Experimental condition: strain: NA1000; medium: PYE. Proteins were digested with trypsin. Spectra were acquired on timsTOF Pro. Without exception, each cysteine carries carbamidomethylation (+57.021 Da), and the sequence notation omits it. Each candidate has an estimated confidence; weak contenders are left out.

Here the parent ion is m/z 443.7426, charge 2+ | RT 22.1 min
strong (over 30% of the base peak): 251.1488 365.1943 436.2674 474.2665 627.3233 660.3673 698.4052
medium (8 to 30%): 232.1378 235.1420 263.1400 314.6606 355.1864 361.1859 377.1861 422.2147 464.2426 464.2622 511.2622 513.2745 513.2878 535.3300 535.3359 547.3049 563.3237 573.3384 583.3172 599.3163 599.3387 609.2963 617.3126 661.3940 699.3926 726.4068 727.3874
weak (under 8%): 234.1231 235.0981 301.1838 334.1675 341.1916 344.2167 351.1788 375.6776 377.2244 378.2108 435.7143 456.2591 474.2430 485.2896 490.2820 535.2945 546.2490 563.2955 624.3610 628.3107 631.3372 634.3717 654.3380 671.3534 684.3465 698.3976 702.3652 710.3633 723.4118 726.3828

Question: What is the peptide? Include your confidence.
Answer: YVIHNVAA [very strong, 98%]

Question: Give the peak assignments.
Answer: 511.26 y5+, 723.41 y7+ +VI, 263.14 b2+ +YV, 513.29 b4+ +IH, 627.32 b5+ +N, 726.38 b6+ +V, 355.19 b6-NH3++, 235.14 a2+, 485.29 a4+, 698.40 a6+

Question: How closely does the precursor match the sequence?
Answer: Compared with the calculated m/z (443.7427), the error amounts to -0.2 ppm.

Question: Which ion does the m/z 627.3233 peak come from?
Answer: m/z 627.3233 represents b5+, namely the first 5 residues (YVIHN), charge 1+.

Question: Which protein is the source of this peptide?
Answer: Glutamine synthetase (glnA, A0A0H3C9D7), residues 241 to 248.

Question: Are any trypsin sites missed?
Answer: It has none.